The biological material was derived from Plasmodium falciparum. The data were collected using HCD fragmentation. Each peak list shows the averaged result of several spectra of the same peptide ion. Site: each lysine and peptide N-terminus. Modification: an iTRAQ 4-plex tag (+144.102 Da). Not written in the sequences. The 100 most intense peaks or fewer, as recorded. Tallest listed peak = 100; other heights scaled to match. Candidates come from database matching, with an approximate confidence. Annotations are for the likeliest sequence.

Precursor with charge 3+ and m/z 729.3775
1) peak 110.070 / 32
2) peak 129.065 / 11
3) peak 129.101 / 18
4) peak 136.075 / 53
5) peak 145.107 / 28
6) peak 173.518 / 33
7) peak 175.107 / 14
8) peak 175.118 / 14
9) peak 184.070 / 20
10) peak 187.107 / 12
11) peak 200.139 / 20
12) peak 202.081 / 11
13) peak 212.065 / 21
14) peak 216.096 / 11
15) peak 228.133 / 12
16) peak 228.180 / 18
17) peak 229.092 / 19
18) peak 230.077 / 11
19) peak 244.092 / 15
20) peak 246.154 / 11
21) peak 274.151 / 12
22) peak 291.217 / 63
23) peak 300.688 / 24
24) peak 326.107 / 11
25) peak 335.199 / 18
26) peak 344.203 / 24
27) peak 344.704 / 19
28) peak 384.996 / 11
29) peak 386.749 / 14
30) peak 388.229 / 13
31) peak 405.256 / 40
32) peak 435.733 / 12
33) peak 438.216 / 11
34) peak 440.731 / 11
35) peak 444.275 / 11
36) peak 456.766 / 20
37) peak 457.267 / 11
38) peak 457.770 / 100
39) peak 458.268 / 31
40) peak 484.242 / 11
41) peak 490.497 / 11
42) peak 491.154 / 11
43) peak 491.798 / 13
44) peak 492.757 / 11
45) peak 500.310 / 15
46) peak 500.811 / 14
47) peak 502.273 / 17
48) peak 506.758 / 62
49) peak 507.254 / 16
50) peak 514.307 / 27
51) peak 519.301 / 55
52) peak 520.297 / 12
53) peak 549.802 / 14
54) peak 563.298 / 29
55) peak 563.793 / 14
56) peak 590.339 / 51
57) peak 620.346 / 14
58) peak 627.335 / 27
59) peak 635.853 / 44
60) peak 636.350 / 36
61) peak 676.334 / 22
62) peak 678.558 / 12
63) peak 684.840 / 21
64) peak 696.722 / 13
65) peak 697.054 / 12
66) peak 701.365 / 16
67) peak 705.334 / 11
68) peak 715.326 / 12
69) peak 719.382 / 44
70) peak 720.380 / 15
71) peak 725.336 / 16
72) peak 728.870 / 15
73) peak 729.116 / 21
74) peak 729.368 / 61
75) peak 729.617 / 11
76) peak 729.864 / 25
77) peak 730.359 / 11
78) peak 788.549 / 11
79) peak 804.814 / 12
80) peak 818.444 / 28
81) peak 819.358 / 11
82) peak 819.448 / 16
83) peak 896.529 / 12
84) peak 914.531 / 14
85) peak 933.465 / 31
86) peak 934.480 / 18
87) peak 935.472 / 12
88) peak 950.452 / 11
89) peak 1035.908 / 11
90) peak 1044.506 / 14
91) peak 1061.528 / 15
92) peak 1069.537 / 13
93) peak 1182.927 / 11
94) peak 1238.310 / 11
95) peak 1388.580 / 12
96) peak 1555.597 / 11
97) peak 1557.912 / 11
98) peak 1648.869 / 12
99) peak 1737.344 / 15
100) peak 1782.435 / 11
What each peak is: 145.107: tag ion, 200.139: internal LN-CO, 216.096: internal QD-CO, 228.133: internal LN, 229.092: internal NN, 244.092: internal QD, 291.217: y_1+, 300.688: b_3-H3PO4++, 344.203: b_4-H3PO4++, 344.704: b_4-H3PO4++ 13C, 388.229: y_2-NH3+, 405.256: y_2+, 440.731: b_5-H2O++, 457.770: b_6-H3PO4++, 458.268: b_6-H3PO4++ 13C, 502.273: y_3-NH3+, 506.758: b_6++, 507.254: b_6++ 13C, 519.301: y_3+, 520.297: y_3+ 13C, 563.298: b_7++, 563.793: b_7++ 13C, 590.339: y_4+, 627.335: b_8++, 635.853: b_9-H3PO4++, 636.350: b_9-H3PO4++ 13C, 676.334: b_9-NH3++, 684.840: b_9++, 696.722: precursor-H3PO4+++, 697.054: precursor-H3PO4+++ 13C, 701.365: y_11++, 719.382: y_5+, 720.380: y_5+ 13C, 729.368: precursor+++, 818.444: y_6+, 819.448: y_6+ 13C, 914.531: b_6-H3PO4+, 933.465: y_7+, 934.480: y_7+ 13C, 935.472: y_7+ 13C2, 1044.506: y_8-NH3+, 1061.528: y_8+
Best hit: KNS(ph)SLNIQDVEANNK - strong, 85% / KNSS(ph)LNIQDVEANNK - very weak, 10%
Localization is not certain.
Modifications: phosphorylation on S3; Calculated monoisotopic mass: 2185.1105 Da; Backbone bonds with an ion: 10 of 14